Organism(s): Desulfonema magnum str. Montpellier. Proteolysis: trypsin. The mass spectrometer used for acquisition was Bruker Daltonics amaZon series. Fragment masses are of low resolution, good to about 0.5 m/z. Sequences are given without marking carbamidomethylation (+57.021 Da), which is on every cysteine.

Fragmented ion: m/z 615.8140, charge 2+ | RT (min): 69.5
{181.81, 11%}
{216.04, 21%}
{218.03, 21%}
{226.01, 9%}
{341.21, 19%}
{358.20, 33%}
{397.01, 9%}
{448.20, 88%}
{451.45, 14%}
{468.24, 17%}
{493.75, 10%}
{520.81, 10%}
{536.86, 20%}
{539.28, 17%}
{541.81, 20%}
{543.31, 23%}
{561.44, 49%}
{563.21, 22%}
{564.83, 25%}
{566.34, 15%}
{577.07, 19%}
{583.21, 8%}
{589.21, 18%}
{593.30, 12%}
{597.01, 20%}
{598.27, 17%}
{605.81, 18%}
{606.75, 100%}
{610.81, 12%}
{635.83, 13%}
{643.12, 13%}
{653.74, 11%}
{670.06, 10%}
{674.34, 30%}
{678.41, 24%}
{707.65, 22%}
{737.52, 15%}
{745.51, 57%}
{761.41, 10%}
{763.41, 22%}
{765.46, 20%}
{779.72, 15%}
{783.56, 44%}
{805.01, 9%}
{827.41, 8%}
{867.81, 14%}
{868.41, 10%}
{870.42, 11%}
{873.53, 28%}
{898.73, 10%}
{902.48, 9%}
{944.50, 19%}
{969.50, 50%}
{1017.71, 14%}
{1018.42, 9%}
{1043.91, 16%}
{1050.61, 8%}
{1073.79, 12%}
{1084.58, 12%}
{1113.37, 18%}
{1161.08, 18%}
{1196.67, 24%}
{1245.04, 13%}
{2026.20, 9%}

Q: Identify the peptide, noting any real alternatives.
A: SAGAAQALIDDAK
Confidence in the match: 99%

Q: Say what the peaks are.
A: y2+ 218.03 | y4+ 448.20 | y5+ 561.44 | y6+ 674.34 | y7+ 745.51 | y8+ 873.53 | y9+ 944.50 | y11++ 536.86 | b3+ 216.04 | b5+ 358.20 | b9+ 783.56 | b12+ 1084.58 | y5-H2O+ 543.31 | b6-H2O+ 468.24 | b7-H2O+ 539.28 | b9-H2O+ 765.46 | precursor-H2O++ 606.75